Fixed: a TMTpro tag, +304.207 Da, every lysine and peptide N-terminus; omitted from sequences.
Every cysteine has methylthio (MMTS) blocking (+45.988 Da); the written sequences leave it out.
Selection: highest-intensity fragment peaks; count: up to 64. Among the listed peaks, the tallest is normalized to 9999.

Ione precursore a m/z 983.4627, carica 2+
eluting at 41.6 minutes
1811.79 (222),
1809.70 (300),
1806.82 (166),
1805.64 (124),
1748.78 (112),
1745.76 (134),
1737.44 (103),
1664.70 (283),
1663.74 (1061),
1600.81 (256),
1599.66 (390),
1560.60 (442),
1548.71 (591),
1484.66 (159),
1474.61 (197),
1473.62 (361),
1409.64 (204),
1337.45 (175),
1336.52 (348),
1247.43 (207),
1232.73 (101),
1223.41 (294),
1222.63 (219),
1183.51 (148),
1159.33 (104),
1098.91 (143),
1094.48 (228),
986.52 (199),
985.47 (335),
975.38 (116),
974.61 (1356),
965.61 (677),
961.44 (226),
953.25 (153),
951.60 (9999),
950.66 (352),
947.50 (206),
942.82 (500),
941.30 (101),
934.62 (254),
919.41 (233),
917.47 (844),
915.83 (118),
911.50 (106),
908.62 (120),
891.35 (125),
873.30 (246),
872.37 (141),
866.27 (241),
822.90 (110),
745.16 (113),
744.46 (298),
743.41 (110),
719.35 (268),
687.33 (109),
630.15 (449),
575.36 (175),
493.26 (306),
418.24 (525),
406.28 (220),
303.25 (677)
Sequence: TSPEM[+15.9949]DIQNPDDGAR (very high, 99%)
Elemental formula: C73[13C]7H129N21[15N]2O32S
Mass error: +1.9 ppm
Bonds covered: 9 of 14
From protein: Proliferation marker protein Ki-67 (MKI67, P46013)
Position in protein: 3127-3141
Observed mass: 1964.911 Da
Explained peaks:
303.25  y(3)
406.28  b(1)
418.24  y(4)
493.26  b(2)
630.15  y(6)
719.35  b(4)
744.46  y(7)
974.61  precursor-H2O^2
985.47  y(9)
986.52  y(9) iso1
1094.48  b(7)
1222.63  b(8)
1247.43  y(11)
1336.52  b(9)
1337.45  b(9) iso1
1473.62  y(13)
1474.61  y(13) iso1
1548.71  b(11)
1560.60  y(14)
1663.74  b(12)
1664.70  b(12) iso1

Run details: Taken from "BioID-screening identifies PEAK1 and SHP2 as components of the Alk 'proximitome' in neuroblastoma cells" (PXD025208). In terms of species, the sample is from Homo sapiens. Recorded for this sample: strain: neuroblastoma cell line expressing inducible ALK-BirA*; material: cells; extract: streptavidin pull-down of biotinylated proteins. Protein digestion was performed with trypsin. The measurements used Orbitrap Fusion Lumos as the mass spectrometer and CID for fragmentation. Fragment tolerance: 0.5 m/z.